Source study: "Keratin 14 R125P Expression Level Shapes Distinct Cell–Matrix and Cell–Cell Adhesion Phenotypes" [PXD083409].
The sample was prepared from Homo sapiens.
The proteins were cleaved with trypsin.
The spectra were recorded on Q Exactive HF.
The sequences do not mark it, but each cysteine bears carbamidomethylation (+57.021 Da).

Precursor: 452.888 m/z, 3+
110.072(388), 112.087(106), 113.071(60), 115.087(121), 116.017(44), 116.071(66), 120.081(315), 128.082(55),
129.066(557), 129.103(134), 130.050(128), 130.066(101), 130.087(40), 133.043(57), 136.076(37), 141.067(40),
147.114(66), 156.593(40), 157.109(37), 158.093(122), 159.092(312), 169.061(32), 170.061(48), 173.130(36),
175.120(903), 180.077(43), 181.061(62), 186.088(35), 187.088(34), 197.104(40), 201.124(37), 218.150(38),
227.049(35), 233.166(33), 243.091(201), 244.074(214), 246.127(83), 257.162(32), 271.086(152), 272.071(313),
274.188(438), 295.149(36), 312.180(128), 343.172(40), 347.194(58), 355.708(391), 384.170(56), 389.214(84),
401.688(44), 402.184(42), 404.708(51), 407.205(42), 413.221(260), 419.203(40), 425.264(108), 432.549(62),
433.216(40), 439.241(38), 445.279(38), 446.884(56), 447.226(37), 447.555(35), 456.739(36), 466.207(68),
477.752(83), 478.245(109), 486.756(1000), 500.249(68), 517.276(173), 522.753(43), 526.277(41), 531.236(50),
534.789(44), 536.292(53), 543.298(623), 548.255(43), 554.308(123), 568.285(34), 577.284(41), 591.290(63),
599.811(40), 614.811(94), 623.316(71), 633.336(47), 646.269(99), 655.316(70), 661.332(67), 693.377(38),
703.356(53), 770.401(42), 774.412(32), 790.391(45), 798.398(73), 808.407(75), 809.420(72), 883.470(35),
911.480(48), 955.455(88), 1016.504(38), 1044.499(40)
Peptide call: (-17.03)-QCIFDRELHR, almost certain
Mods: cyclisation to pyroglutamate on the N-terminus
Chemical formula: C58H89N19O17S
Calculated mass: 1355.6405 Da
Share of listed intensity explained: 53%
Taxon: Homo sapiens
Residues the ladder does not order: none
Peak labels: [(175.120, "y1"), (312.180, "y2"), (156.593, "y2++"), (425.264, "y3"), (554.308, "y4"), (355.708, "y5++"), (413.221, "y6++"), (486.756, "y7++"), (543.298, "y8++"), (623.316, "y9++"), (272.071, "b2"), (402.184, "b6++"), (157.109, "y1-H2O"), (158.093, "y1-NH3"), (295.149, "y2-NH3"), (536.292, "y4-H2O"), (693.377, "y5-NH3"), (347.194, "y5-NH3++"), (808.407, "y6-NH3"), (404.708, "y6-NH3++"), (477.752, "y7-H2O++"), (478.245, "y7-NH3++"), (534.789, "y8-NH3++"), (244.074, "a2"), (446.884, "precursor-H2O+++"), (419.203, "internal-FDR"), (110.072, "imm. H"), (112.087, "imm. R-NH3"), (120.081, "imm. F"), (133.043, "imm. C(cam)")]